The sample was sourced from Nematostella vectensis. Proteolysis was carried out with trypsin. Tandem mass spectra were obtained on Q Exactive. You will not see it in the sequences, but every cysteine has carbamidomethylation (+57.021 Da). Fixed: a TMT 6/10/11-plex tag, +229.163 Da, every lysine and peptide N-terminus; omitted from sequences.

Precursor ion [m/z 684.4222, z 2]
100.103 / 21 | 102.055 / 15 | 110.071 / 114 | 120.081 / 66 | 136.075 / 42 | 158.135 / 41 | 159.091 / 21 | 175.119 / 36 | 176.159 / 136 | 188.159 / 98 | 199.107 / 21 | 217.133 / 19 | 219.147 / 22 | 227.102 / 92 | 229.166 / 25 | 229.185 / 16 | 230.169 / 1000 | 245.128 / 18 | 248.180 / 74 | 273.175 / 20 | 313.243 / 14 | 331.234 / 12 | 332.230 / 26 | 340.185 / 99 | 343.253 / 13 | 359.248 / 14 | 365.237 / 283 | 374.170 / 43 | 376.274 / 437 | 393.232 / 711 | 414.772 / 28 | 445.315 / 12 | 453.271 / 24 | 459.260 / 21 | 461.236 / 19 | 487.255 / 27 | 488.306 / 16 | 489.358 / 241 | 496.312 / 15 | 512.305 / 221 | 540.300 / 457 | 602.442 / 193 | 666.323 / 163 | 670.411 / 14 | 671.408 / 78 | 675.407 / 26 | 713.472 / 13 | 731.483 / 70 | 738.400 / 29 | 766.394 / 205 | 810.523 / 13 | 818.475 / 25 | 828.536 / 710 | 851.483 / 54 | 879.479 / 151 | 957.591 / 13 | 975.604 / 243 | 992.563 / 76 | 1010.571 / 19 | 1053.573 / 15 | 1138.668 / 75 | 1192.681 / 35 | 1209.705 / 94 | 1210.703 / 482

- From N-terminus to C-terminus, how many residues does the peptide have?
  7 amino acid residues.

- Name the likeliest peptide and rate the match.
  YFPEIIK - very strong

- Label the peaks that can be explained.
  102.055: imm E
120.081: imm F
136.075: imm Y
199.107: internal PE-CO
217.133: internal FP-CO
227.102: internal PE
230.169: whole tag
245.128: internal FP
340.185: internal PEI
359.248: y1-NH3
365.237: a1
374.170: internal FPE
376.274: y1
393.232: b1
414.772: y5 2+
453.271: internal PEII
487.255: internal FPEI
488.306: y6 2+
489.358: y2
512.305: a2
540.300: b2
602.442: y3
675.407: precursor-H2O 2+
713.472: y4-H2O
731.483: y4
738.400: a4
766.394: b4
810.523: y5-H2O
828.536: y5
851.483: a5
879.479: b5
957.591: y6-H2O
975.604: y6
992.563: b6

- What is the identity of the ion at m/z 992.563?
  m/z 992.563 is identified as b6, representing the first 6 residues (YFPEII), charge 1+.

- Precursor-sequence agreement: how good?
  Theoretical m/z 684.4206; mass error +2.4 ppm.